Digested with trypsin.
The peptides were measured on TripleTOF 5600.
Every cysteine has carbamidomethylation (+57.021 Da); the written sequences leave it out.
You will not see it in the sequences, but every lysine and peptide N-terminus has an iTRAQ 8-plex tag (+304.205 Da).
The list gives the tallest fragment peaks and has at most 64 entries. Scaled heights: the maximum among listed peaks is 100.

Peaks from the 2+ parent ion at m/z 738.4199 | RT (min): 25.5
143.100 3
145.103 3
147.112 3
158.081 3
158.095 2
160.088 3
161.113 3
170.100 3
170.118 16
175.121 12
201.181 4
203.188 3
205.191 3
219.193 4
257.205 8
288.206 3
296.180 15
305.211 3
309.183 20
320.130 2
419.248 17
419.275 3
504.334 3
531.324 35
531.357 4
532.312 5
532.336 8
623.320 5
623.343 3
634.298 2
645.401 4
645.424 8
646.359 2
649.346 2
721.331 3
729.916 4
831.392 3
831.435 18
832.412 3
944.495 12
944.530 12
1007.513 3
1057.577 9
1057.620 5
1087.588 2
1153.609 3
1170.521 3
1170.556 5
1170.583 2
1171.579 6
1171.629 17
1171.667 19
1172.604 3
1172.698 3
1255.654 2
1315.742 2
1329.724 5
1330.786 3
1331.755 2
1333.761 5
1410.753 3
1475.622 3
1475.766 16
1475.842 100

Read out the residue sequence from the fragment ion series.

A neutral mass of 1474.825 Da follows from the precursor at m/z 738.4199 with charge 2+.

Take water plus a proton (19.018) as the start and read the y series from the C-terminus:
y1 175.121: +156.103 = R
y2 288.206: +113.085 = L/I
y? 531.324: +243.118 = perhaps G + W, or R + S (order unknown)
y? 646.359: +115.035 = D
y? 831.435: +185.076 = perhaps A + N, or G + Q (order unknown)
y? 944.530: +113.095 = L/I
y? 1057.620: +113.090 = L/I
From the final y ion to the full peptide (MH+): 418.21 = N with the terminal +304.21

In the b series, reading runs from the N-terminus and begins at a proton (1.007):
b1 419.248: +418.241 = N with the terminal +304.21
b2 532.336: +113.088 = L/I
b3 645.424: +113.088 = L/I
b? 1087.588: +442.164 = an unread stretch
(MH+ - H2O) less the final b ion: 370.23 = an unread stretch

Given the precursor mass, the b ion at 1087.588 and the y ion at 531.324 break bonds that are 142.07 apart: possibly A + A
Given the precursor mass, the b ion at 1087.588 and the y ion at 288.206 break bonds that are 101.05 apart: T

Reading, N- to C-terminus: NLL<gap 185.076>D<gap 142.07>TLR (unresolved stretches are given as masses). Each L may be isoleucine.

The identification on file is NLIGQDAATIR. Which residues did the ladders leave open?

185.076 Da is GQ, whose residues add up to 185.080.
142.07 Da is AA, whose residues add up to 142.074.
The peptide's calculated mass is 1474.841 Da.

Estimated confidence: 99%
Matched peaks: 158.095: y1-NH3, 175.121: y1, 288.206: y2, 419.248: b1, 531.324: y5, 532.336: b2, 645.424: b3, 646.359: y6, 729.916: precursor-NH3^2, 831.435: y8, 944.530: y9, 1057.620: y10, 1087.588: b8, 1171.629: b9-NH3